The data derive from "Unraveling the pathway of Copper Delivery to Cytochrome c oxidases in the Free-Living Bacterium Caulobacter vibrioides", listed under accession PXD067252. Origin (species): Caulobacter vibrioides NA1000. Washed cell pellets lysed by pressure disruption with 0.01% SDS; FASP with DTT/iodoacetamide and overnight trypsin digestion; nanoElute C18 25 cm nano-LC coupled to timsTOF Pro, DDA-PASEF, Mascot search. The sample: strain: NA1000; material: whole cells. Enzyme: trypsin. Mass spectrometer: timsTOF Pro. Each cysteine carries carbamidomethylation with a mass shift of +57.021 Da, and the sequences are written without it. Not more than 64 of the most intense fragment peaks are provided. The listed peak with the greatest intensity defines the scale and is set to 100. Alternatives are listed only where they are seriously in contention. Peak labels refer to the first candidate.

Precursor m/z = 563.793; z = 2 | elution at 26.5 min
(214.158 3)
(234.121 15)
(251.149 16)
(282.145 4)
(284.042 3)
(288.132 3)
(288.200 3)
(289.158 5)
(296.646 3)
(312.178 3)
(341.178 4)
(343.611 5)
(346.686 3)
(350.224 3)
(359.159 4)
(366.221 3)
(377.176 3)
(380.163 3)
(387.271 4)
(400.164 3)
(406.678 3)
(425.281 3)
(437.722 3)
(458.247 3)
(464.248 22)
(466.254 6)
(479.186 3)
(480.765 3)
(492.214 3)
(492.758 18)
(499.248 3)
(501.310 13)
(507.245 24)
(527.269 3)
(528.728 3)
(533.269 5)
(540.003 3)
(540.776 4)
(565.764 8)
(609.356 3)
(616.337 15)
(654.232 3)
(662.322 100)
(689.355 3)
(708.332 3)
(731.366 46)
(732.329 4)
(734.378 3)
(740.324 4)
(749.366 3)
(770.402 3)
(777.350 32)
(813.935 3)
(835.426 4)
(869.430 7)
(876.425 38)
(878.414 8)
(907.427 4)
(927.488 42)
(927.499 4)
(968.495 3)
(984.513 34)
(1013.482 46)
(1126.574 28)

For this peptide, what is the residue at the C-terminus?
It is arginine (R).

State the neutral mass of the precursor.
Result 1125.571 Da; calc: (m/z − 1.00728) × 2.

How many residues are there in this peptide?
Peptide length = 11 residues.

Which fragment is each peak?
288.20 (y2); 387.27 (y3); 501.31 (y4); 616.34 (y5); 731.37 (y6); 927.49 (y8); 464.25 (y8 2+); 984.51 (y9); 492.76 (y9 2+); 740.32 (b8)

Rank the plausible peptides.
AAGPVDDNVLR
Est. probability: 0.99